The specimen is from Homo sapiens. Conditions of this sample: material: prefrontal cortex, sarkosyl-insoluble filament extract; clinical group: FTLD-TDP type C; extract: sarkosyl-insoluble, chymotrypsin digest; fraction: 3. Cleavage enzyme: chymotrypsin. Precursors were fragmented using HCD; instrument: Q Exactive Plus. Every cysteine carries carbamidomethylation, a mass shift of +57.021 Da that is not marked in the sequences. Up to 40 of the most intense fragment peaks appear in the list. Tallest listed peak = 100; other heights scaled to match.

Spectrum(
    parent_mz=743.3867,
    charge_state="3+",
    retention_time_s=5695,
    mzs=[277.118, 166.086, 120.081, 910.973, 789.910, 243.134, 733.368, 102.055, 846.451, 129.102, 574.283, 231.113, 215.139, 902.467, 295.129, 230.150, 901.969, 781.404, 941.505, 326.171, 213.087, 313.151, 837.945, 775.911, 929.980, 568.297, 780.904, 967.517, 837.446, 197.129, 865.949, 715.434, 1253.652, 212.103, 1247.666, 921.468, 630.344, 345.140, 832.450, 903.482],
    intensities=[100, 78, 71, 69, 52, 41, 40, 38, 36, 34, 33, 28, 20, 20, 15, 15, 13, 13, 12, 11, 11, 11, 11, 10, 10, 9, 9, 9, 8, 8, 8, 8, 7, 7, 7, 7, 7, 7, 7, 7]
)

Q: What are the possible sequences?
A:
- TKTQDPAKAPNTPDILEIEF | 99%

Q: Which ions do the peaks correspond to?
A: y1 = 166.09; y2 = 295.13; b2 = 230.15; b5 = 574.28; b9 = 941.51; b12 = 1253.65; b14++ = 733.37; b15++ = 789.91; b16++ = 846.45; b17++ = 910.97; b18++ = 967.52; y2-H2O = 277.12; b15-H2O++ = 780.90; b15-NH3++ = 781.40; b16-H2O++ = 837.45; b16-NH3++ = 837.95; b17-H2O++ = 901.97; b17-NH3++ = 902.47; PN internal = 212.10; DP internal = 213.09; LE-CO internal = 215.14; LE internal = 243.13; PNT internal = 313.15; PDI internal = 326.17; TQD internal = 345.14; PDILE internal = 568.30; immonium E = 102.06; immonium F = 120.08

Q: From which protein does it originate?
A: Argininosuccinate synthase (ASS1, P00966), residues 208 to 227.

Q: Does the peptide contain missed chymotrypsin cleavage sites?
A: Yes: after L16 (1 in all).

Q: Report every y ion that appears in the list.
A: y1 and y2.

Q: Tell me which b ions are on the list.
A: b2, b5, b9, b12, b14, b15, b16, b17 and b18.